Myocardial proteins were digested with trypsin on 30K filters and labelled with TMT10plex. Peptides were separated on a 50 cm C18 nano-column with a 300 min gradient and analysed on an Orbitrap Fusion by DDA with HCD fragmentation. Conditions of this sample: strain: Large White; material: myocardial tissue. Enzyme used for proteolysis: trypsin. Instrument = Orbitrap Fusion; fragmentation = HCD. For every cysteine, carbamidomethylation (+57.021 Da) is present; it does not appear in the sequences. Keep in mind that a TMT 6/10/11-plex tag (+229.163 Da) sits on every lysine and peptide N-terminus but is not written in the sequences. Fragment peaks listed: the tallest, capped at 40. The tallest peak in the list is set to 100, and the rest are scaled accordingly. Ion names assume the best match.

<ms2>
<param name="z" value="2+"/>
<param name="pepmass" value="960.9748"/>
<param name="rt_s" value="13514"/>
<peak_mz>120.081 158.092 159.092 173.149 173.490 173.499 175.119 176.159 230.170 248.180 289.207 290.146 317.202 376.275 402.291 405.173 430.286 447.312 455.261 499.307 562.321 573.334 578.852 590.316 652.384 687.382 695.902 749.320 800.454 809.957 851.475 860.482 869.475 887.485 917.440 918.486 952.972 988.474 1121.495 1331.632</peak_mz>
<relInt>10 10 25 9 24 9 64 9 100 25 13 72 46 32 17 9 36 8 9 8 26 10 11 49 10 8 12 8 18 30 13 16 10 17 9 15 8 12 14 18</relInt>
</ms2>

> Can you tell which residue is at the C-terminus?
The residue is arginine (R).

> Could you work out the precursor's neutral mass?
Mass (neutral) 1919.935 Da, computed as (m/z − 1.00728) × 2.

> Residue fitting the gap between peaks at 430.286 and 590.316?
The gap equals 160.030 and corresponds to cysteine (C) with carbamidomethylation, which has a residue mass of 160.031.

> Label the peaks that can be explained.
158.092 = y1-NH3 | 159.092 = immonium W | 175.119 = y1 | 230.170 = cleaved tag | 289.207 = a1 | 290.146 = y2 | 317.202 = b1 | 402.291 = a2 | 405.173 = y3 | 430.286 = b2 | 562.321 = a3 | 590.316 = b3 | 749.320 = y6 | 800.454 = b5 | 869.475 = b6-H2O | 887.485 = b6 | 1121.495 = y9 | 1331.632 = y11

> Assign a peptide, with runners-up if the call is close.
SLCPISWVSAWDDR - very strong

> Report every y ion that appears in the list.
y1, y2, y3, y6, y9 and y11.